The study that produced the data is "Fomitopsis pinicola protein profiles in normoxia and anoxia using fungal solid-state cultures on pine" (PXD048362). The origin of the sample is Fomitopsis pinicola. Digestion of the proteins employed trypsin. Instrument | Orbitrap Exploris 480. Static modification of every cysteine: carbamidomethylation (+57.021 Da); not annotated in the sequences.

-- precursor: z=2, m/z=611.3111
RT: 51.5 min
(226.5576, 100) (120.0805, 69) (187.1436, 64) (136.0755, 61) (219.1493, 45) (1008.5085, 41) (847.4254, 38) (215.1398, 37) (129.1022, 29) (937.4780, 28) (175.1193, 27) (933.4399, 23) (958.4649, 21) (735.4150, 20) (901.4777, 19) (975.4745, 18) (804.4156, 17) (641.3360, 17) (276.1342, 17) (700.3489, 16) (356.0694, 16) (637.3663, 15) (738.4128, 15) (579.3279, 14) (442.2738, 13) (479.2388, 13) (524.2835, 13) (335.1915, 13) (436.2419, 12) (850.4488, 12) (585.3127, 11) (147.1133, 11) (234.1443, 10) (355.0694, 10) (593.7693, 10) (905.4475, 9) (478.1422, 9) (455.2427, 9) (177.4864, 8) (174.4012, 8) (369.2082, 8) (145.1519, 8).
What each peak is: 120.0805 [Imm-F], 129.1022 [y1-H2O], 136.0755 [Imm-Y], 147.1133 [y1], 219.1493 [a2], 234.1443 [y2], 335.1915 [y3], 436.2419 [y4], 479.2388 [y8-H2O 2+], 700.3489 [y6], 847.4254 [y7], 975.4745 [y8]
Top hit: VFQFYTTTSK (secure)
Intensity explained: 35%
Backbone bonds with an ion: 7 of 9
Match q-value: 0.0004
Precursor neutral mass: 1220.608 Da
Apparently also in the isolation window: TLASDGVAGLYR/2 at m/z 611.82, with 175.1193 [y1], 215.1398 [b2], 579.3279 [y5], 735.4150 [y7], 937.4780 [y9], 1008.5085 [y10]